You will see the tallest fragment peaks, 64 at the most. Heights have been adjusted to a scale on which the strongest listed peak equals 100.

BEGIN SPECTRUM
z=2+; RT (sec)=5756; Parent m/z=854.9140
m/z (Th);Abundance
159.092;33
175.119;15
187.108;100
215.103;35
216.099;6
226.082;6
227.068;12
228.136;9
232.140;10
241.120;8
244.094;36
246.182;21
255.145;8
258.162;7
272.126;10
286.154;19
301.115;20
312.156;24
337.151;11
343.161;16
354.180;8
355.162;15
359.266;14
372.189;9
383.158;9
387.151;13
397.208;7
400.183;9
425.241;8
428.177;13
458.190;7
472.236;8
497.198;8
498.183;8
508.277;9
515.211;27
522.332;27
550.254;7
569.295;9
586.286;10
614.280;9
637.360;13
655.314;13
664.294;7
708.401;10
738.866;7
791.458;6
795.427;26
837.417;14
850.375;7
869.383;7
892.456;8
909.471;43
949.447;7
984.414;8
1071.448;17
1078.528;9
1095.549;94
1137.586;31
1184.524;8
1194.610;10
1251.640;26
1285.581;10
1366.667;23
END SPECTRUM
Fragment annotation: y2+ +VK (246.182), y3+ +L (359.266), y4+ +Y (522.332), y5+ +D (637.360), y6+ +A (708.401), y7+ +S (795.427), y8+ +N (909.471), y9+ +W (1095.549), y10+ +V (1194.610), y11+ +G (1251.640), y12+ +D (1366.667), b2+ +DV (215.103), b3+ +Q (343.161), b4+ +D (458.190), b5+ +G (515.211), b6+ +V (614.280), y9-NH3+ (1078.528), y13-H2O++ (738.866), b5-H2O+ (497.198), b5-NH3+ (498.183), b9-NH3+ (984.414), a2+ (187.108), a6+ (586.286), internal QD-CO (216.099), internal VQ (228.136), internal QD (244.094), internal VW-CO (258.162), internal DGV (272.126), internal VW (286.154), internal QDG (301.115), internal VQDG (400.183), immonium W (159.092)
Interpretation: DVQDGVWNSADYLVK (prob. 0.99)
Formula: C76H113N19O26; Precursor mass error: +1.8 ppm; Intensity explained: 67%; Order not shown by the fragments: D1-V2, V14-K15

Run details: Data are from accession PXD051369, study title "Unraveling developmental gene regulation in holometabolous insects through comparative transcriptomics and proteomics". The sample is from Bombyx mori. Experimental condition: material: whole animal; time: egg, freshly laid (white); stage: egg. Cleaved with trypsin. Setup: Orbitrap Exploris 480, HCD.